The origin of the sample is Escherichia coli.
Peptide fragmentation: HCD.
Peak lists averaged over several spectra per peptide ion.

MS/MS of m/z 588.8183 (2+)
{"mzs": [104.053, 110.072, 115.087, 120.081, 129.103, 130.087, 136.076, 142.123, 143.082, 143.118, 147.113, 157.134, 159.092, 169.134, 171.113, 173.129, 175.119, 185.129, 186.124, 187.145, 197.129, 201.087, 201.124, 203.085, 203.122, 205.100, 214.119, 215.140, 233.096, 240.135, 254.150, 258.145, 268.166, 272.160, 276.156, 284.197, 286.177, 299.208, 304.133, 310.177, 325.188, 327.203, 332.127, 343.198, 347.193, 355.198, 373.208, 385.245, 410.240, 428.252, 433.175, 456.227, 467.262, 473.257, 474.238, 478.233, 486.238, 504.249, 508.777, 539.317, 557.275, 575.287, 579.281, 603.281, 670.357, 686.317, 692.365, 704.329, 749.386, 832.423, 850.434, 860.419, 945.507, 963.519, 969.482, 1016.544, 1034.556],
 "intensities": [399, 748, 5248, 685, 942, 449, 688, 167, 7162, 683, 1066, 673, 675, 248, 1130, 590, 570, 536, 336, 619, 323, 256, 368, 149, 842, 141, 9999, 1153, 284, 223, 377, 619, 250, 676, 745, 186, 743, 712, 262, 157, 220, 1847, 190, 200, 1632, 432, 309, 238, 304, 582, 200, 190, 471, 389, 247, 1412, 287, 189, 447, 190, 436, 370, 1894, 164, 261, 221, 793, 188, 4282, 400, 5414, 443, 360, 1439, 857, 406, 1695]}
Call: (carb)-VALTGLTMAEK (prob. 99%)
Elemental formula: C50H89N13O17S; Monoisotopic mass: 1175.6220 Da; Matched intensity: 85%; Taxon: Escherichia coli; Residues whose order the peaks leave open: none
Assignments: Imm-M (104.053) | a1 (115.087) | y1-H2O (129.103) | y1-NH3 (130.087) | b1 (143.082) | int. GL-CO (143.118) | y1 (147.113) | int. AL-CO (157.134) | int. GL (171.113) | int. AL (185.129) | a2 (186.124) | int. LT-CO (187.145) | int. LT-H2O (197.129) | int. AE (201.087) | int. MA (203.085) | int. TM-CO (205.100) | b2 (214.119) | int. LT (215.140) | int. TM (233.096) | int. LTG-H2O (254.150) | y2-H2O (258.145) | int. ALT-H2O (268.166) | int. LTG (272.160) | y2 (276.156) | int. ALT (286.177) | a3 (299.208) | int. TMA (304.133) | b3 (327.203) | int. MAE (332.127) | int. ALTG (343.198) | y3 (347.193) | int. TGLT (373.208) | int. LTGL (385.245) | b4-H2O (410.240) | b4 (428.252) | int. TMAE (433.175) | b5-H2O (467.262) | y9-H2O²⁺ (473.257) | y4 (478.233) | y10-H2O²⁺ (508.777) | y5 (579.281) | y6 (692.365) | y7 (749.386) | y8-H2O (832.423) | y8 (850.434) | y9-H2O (945.507) | y9 (963.519) | y10-H2O (1016.544) | y10 (1034.556)